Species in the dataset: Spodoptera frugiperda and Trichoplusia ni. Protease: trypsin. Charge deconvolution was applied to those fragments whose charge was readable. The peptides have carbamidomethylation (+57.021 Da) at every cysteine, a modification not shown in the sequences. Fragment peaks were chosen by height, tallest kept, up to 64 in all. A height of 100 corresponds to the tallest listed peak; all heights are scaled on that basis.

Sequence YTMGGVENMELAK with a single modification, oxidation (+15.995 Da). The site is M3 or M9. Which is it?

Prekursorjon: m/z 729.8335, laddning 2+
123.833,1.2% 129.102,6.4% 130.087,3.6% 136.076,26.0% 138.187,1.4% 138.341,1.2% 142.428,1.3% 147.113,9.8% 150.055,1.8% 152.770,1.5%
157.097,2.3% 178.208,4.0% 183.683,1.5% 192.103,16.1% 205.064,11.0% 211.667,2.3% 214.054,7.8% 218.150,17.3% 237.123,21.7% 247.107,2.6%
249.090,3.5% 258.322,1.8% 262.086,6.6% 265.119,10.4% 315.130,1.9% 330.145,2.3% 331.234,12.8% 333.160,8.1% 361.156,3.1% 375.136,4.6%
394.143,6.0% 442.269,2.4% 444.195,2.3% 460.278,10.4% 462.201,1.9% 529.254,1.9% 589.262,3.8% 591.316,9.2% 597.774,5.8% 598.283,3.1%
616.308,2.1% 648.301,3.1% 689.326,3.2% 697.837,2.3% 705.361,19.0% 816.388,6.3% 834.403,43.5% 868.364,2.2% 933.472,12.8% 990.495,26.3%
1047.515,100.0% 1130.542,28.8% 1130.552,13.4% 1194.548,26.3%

It sits on M3: YTM[+15.9949]GGVENMELAK. On the basis of y7 at 834.403, y9 at 990.495 and y10 at 1047.515, the site that fits is M3, not M9.

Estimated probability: 99%
Peak annotations:
129.102	y1-18
130.087	y1-17
136.076	Imm-Y
147.113	y1
157.097	internal GV
205.064	internal M[+15.9949]G
218.150	y2
237.123	a2
247.107	b2-18
249.090	internal TM[+15.9949]
262.086	internal M[+15.9949]GG
265.119	b2
331.234	y3
361.156	internal M[+15.9949]GGV
375.136	internal ENM
394.143	b3-18
442.269	y4-18
460.278	y4
462.201	b5-64
589.262	y11-17^2
591.316	y5
597.774	y11^2
616.308	y12-64^2
648.301	y12^2
697.837	precursor-64^2
705.361	y6
816.388	y7-18
834.403	y7
933.472	y8
990.495	y9
1047.515	y10
1130.552	y11-64
1194.548	y11